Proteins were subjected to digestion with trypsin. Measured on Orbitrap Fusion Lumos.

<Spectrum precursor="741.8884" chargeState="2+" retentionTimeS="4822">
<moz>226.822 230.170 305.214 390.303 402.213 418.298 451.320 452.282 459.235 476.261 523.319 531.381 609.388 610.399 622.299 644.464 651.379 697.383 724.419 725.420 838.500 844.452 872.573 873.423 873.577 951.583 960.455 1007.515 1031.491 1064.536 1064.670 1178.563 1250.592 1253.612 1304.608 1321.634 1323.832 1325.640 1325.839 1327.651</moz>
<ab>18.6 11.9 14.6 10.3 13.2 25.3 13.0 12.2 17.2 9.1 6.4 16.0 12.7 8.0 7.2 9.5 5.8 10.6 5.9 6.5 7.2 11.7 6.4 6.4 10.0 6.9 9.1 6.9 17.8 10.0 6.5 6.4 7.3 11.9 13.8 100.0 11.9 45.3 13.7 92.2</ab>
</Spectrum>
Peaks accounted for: whole tag 305.21 | y_3-17 402.21 | b_1 452.28 | y_4-17 459.24 | y_4 476.26 | b_2 523.32 | y_5-17 622.30 | b_4 697.38 | b_5 844.45 | y_7 873.42 | y_8 960.46 | b_6 1007.52 | y_9 1031.49 | b_7 1064.54
Proposed sequence: [+304.2071]-FASSFYGPFR
Probability correct: 99%
Other possibilities: none in contention
Calculated mass: 1481.7628 Da
Precursor mass error: -0.4 ppm
Intensity explained: 24%
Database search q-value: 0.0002
Order not shown by the fragments: P8-R10
Likely also present: [+304.2071]-IILLDSAK[+304.2071] [z=2] - y_1 451.32 | b_2 531.38 | y_3 609.39 | b_3 644.46 | y_4 724.42 | b_5 872.57